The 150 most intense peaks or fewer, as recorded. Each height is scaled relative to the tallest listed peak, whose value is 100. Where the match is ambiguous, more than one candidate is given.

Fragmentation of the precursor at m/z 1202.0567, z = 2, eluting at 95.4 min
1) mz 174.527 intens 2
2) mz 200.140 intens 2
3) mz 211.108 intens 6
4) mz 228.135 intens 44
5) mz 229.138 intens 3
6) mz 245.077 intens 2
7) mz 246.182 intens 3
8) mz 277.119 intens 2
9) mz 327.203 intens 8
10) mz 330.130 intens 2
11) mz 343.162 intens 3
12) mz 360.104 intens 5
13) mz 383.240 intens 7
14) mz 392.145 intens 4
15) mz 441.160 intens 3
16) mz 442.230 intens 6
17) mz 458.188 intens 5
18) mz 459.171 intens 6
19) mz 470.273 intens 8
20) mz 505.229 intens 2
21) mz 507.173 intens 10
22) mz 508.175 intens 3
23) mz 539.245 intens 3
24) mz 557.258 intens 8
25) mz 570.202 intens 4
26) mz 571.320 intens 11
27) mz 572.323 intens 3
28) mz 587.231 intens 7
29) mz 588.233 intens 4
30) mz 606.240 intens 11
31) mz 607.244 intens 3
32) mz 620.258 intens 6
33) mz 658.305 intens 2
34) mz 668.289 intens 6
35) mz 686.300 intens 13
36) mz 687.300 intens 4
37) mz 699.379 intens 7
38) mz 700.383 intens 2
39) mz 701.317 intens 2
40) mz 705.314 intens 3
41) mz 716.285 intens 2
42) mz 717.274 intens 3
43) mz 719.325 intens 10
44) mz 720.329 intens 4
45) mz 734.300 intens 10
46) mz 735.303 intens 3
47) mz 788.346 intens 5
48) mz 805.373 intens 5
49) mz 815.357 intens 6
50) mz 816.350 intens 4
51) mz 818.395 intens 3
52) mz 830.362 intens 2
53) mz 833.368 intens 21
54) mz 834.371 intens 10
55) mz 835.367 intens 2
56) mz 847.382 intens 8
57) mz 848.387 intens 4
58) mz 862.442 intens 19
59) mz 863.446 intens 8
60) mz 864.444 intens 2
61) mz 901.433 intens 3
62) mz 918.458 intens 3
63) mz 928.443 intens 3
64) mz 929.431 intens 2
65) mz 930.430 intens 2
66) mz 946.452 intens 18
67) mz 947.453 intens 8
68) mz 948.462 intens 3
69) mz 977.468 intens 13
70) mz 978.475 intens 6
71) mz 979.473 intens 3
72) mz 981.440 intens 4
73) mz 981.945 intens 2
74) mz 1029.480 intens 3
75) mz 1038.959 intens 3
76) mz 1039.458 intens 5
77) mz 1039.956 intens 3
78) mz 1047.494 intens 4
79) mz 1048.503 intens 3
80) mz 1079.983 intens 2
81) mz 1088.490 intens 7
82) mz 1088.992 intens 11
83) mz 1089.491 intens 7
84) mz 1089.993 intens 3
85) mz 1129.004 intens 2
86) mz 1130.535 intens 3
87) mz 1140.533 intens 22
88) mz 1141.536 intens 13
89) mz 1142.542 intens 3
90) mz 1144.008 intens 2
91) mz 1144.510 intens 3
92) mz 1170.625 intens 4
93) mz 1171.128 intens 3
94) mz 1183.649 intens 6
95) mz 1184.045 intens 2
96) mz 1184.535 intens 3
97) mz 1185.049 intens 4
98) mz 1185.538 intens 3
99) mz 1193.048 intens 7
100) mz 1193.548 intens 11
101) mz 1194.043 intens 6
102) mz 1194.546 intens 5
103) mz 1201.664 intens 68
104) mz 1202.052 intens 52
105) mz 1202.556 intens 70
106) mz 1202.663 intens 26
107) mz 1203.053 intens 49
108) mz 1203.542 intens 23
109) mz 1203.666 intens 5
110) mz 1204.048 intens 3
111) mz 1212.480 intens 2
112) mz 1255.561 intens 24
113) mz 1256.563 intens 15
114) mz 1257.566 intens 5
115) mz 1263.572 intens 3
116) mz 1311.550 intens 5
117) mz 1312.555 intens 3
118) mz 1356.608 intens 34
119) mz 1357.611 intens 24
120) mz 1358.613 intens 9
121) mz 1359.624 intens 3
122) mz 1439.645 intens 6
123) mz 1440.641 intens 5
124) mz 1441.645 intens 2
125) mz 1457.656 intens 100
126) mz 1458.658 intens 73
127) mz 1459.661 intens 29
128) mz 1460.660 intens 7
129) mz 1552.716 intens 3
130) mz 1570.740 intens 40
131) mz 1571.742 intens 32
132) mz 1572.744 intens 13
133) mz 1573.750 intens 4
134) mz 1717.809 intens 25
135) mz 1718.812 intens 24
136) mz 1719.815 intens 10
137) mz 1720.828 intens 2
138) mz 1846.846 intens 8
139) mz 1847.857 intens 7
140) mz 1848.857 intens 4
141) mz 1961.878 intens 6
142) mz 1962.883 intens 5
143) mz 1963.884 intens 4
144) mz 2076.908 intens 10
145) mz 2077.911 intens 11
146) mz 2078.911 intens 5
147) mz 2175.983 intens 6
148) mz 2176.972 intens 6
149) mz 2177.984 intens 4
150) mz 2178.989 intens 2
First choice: VQVDDEFITTDYDYQTSHVK
Reliability: confident, 99%
Also possible: nothing close
PTMs: none; Matched intensity: 82%; Source protein: Inositol-3-phosphate synthase (Inos, O97477); Protein positions: 16-35; Protein's organism: Drosophila melanogaster; Neutral mass: 2402.099 Da
Peak labels: a2+ = 200.140; b2-NH3+ = 211.108; b2+ = 228.135; b2+ isotope = 229.138; DE internal = 245.077; y2+ = 246.182; EF internal = 277.119; b3+ = 327.203; VDD internal = 330.130; QVD internal = 343.162; DDE internal = 360.104; y3+ = 383.240; DEF internal = 392.145; b4+ = 442.230; QVDD internal = 458.188; VDDE internal = 459.171; y4+ = 470.273; DEFI internal = 505.229; DDEF internal = 507.173; DDEF internal isotope = 508.175; b5-H2O+ = 539.245; b5+ = 557.258; y5+ = 571.320; y5+ isotope = 572.323; a6+ = 658.305; b6-H2O+ = 668.289; b6+ = 686.300; b6+ isotope = 687.300; y6+ = 699.379; y6+ isotope = 700.383; a7+ = 805.373; b7-H2O+ = 815.357; b7+ = 833.368; b7+ isotope = 834.371; b7+ 2nd isotope = 835.367; y7+ = 862.442; y7+ isotope = 863.446; y7+ 2nd isotope = 864.444; a8+ = 918.458; b8-H2O+ = 928.443; b8-NH3+ = 929.431; b8-NH3+ isotope = 930.430; b8+ = 946.452; b8+ isotope = 947.453; b8+ 2nd isotope = 948.462; y8+ = 977.468; y8+ isotope = 978.475; y8+ 2nd isotope = 979.473; y16++ = 981.440; y16++ isotope = 981.945; b9-H2O+ = 1029.480; y17++ = 1038.959; y17++ isotope = 1039.458; y17++ 2nd isotope = 1039.956; b9+ = 1047.494; b9+ isotope = 1048.503; y18-NH3++ = 1079.983; y18++ = 1088.490; y18++ isotope = 1088.992; y18++ 2nd isotope = 1089.491; y18++ 3rd isotope = 1089.993; b19++ = 1129.004; b10-H2O+ = 1130.535; y9+ = 1140.533; y9+ isotope = 1141.536; y9+ 2nd isotope = 1142.542; y19-NH3++ = 1144.008; y19-NH3++ isotope = 1144.510; p-H2O++ = 1193.048; p-H2O++ isotope = 1193.548; p-H2O++ 2nd isotope = 1194.043; p-H2O++ 3rd isotope = 1194.546; p++ = 1202.052; p++ isotope = 1202.556; p++ 2nd isotope = 1203.053; y10+ = 1255.561; y10+ isotope = 1256.563; y10+ 2nd isotope = 1257.566; b11+ = 1263.572; y11+ = 1356.608; y11+ isotope = 1357.611; y11+ 2nd isotope = 1358.613; y11+ 3rd isotope = 1359.624; y12-H2O+ = 1439.645; y12-H2O+ isotope = 1440.641; y12-H2O+ 2nd isotope = 1441.645; y12+ = 1457.656; y12+ isotope = 1458.658; y12+ 2nd isotope = 1459.661; y12+ 3rd isotope = 1460.660; y13-H2O+ = 1552.716; y13+ = 1570.740; y13+ isotope = 1571.742; y13+ 2nd isotope = 1572.744; y13+ 3rd isotope = 1573.750; y14+ = 1717.809; y14+ isotope = 1718.812; y14+ 2nd isotope = 1719.815; y14+ 3rd isotope = 1720.828; y15+ = 1846.846; y15+ isotope = 1847.857; y15+ 2nd isotope = 1848.857; y16+ = 1961.878; y16+ isotope = 1962.883; y16+ 2nd isotope = 1963.884; y17+ = 2076.908; y17+ isotope = 2077.911; y17+ 2nd isotope = 2078.911; y18+ = 2175.983; y18+ isotope = 2176.972; y18+ 2nd isotope = 2177.984; y18+ 3rd isotope = 2178.989

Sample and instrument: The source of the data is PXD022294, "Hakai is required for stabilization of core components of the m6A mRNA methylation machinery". Sample organism: Drosophila melanogaster. Recorded for this sample: strain: S2R+; material: cells; silac mix: Hakai knockdown (heavy) vs lacZ control knockdown (light), forward. Cleavage enzyme: trypsin. Instrument: Q Exactive Plus, HCD.